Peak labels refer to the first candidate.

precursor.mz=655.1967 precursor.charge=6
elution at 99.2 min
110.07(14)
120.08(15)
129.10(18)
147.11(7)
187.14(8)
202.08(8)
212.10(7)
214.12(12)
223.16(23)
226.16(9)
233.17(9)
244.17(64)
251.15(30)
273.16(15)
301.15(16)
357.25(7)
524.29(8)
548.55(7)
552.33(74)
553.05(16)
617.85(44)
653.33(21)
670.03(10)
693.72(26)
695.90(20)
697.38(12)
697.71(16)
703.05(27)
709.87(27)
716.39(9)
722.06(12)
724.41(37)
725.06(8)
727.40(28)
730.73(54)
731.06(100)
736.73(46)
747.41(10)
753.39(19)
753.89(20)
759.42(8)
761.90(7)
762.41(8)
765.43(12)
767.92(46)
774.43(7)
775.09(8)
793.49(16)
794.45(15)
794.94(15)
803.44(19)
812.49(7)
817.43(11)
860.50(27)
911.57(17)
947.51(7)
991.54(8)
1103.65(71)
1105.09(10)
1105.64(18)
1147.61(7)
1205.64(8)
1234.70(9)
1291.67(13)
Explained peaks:
147.11  y1 +K
244.17  y2 +P
357.25  y3 +L
793.49  y7
1103.65  y10 +PNV
552.33  y10++
1234.70  y11 +M
617.85  y11++
695.90  y13++ +GV
724.41  y14++ +G
767.92  y15++ +S
803.44  y16++ +A
251.15  b2 +HI
524.29  b9++
653.33  b11++ +EE
709.87  b12++ +L
753.39  b13++ +S
817.43  b14++ +K
947.51  b16++ +FL
670.03  b18+++ +GG
703.05  b19+++ +V
736.73  b20+++ +T
774.43  b21+++ +I
129.10  y1-H2O
226.16  y2-H2O
223.16  a2
202.08  int. SGG
212.10  int. PN
214.12  int. NV
301.15  int. SGGV
110.07  imm H
120.08  imm F
753.89  b13++ isotope
Assignment: HIQLAVRNDEELSKFLGGVTIASGGVMPNVHSVLLPK
Confidence in the match: 0.99
Next best: none
Modifications: none
Elemental formula: C175H289N49O51S
Theoretical neutral mass: 3925.1248 Da
Explained intensity: 60%
Bond coverage: 20 of 36
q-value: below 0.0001
Protein match: Histone H2A (TGME49_261250, A0A125YX75)
Species: Toxoplasma gondii
Order taken from the database: H1-I2, Q3-D9, F15-L16, G25-V26, P28-V30, H31-L34

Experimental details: Biological source: Toxoplasma gondii ME49. The sample: strain: ME49; extract: in-gel tryptic digest. Digest: trypsin. The mass spectrometer was Orbitrap Eclipse.